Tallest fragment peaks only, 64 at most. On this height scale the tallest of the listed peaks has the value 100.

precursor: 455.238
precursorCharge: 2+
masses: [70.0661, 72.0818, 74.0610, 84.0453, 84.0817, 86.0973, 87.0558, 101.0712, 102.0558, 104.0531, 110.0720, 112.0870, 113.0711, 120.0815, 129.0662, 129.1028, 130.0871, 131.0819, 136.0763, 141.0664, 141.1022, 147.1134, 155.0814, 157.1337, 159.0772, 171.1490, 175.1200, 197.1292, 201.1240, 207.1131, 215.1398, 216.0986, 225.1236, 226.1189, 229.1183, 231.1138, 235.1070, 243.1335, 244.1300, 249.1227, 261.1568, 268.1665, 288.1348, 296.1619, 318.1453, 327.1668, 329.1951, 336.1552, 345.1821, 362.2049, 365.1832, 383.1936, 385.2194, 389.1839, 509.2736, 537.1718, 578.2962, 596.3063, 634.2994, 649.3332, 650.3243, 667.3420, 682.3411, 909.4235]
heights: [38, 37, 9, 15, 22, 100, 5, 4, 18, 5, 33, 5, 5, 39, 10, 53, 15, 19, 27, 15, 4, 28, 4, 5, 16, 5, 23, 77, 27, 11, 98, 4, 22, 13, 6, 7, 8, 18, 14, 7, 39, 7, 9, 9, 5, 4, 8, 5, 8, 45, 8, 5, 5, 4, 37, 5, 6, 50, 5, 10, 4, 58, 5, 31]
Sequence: ELASFTNK
Estimated confidence: very high
PTMs: none; Molecular formula: C40H64N10O14; Calculated monoisotopic mass: 908.4603 Da; Matched intensity: 66%; Bond coverage: 6 of 7; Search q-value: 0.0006; From protein: NAD-dependent malic enzyme (SRIMR7_13035, A0ABY3YYS3); Taxon: Streptomyces rimosus; Measured neutral mass: 908.461 Da; Order not fixed by the main ion series: E1-L2
Explained peaks:
- imm. T, 74.06
- imm. E-H2O, 84.05
- imm. K-NH3, 84.08
- imm. L/I, 86.10
- imm. N, 87.06
- a1, 102.06
- imm. F, 120.08
- y1-H2O, 129.10
- y1-NH3, 130.09
- AS-CO internal, 131.08
- AS-H2O internal, 141.07
- y1, 147.11
- AS internal, 159.08
- SF-CO internal, 207.11
- a2, 215.14
- TN internal, 216.10
- b2-H2O, 225.12
- FT-H2O internal, 231.11
- SF internal, 235.11
- b2, 243.13
- y2-NH3, 244.13
- FT internal, 249.12
- y2, 261.16
- b3-H2O, 296.16
- SFT-H2O internal, 318.15
- SFT internal, 336.16
- y3-NH3, 345.18
- y3, 362.20
- b4-H2O, 383.19
- y4, 509.27
- y5-H2O, 578.30
- y5, 596.31
- y6-H2O, 649.33
- y6, 667.34

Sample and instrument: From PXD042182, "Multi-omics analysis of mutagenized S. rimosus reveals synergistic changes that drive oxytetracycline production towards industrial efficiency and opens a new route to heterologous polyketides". The analysed material came from Streptomyces rimosus subsp. rimosus. The sample: material: cells. The digest was prepared with trypsin. Instrument: Q Exactive HF. The peak lists were processed by MaxQuant, which moves fragments of known charge to their 1+ m/z.